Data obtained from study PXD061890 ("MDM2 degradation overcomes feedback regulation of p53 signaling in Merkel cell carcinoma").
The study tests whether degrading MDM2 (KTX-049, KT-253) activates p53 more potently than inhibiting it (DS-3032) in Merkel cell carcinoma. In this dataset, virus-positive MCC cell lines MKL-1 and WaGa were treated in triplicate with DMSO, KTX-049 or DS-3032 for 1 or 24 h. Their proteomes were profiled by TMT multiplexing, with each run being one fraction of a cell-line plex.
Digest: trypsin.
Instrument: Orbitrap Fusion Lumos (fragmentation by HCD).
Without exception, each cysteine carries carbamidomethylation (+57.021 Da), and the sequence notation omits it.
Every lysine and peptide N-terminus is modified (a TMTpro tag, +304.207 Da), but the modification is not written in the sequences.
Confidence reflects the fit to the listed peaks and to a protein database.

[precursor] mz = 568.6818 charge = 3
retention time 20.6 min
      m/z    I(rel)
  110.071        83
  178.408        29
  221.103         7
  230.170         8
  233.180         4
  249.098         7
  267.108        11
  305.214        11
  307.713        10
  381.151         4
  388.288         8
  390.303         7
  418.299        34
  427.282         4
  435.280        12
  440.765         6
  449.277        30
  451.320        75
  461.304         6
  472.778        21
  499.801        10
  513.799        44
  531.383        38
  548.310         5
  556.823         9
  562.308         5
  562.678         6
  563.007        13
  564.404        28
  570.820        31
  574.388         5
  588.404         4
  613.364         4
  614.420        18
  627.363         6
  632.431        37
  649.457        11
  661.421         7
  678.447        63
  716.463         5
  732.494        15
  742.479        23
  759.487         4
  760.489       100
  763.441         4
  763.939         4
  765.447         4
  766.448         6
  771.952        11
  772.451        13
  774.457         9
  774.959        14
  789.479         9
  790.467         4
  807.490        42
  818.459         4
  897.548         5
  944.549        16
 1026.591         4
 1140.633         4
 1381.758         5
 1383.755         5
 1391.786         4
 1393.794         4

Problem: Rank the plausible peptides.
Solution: LLTQHENIK, high, 99%

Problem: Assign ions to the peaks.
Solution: 110.071 (immonium H), 249.098 (int. HE-H2O), 267.108 (int. HE), 305.214 (cleaved tag), 381.151 (int. HEN), 390.303 (a(1)), 418.299 (b(1)), 440.765 (b(5)-NH3^2), 449.277 (b(5)^2), 451.320 (y(1)), 472.778 (y(5)^2), 513.799 (b(6)^2), 531.383 (b(2)), 562.308 (b(7)-NH3^2), 562.678 (parent-H2O^3), 563.007 (parent-NH3^3), 564.404 (y(2)), 570.820 (b(7)^2), 614.420 (b(3)-H2O), 627.363 (b(8)^2), 632.431 (b(3)), 661.421 (y(3)-NH3), 678.447 (y(3)), 732.494 (a(4)), 742.479 (b(4)-H2O), 760.489 (b(4)), 789.479 (y(4)-H2O), 790.467 (y(4)-NH3), 807.490 (y(4)), 897.548 (b(5)), 944.549 (y(5)), 1026.591 (b(6)), 1140.633 (b(7))

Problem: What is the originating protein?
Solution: Spectrin beta chain, non-erythrocytic 1 (SPTBN1, Q01082), residues 1100 to 1108.

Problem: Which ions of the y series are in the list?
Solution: y1, y2, y3, y4 and y5.

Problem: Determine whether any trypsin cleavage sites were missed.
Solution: Missed cleavages: none.

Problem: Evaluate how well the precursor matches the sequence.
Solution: Compared with the calculated m/z (568.6815), the error amounts to +0.5 ppm.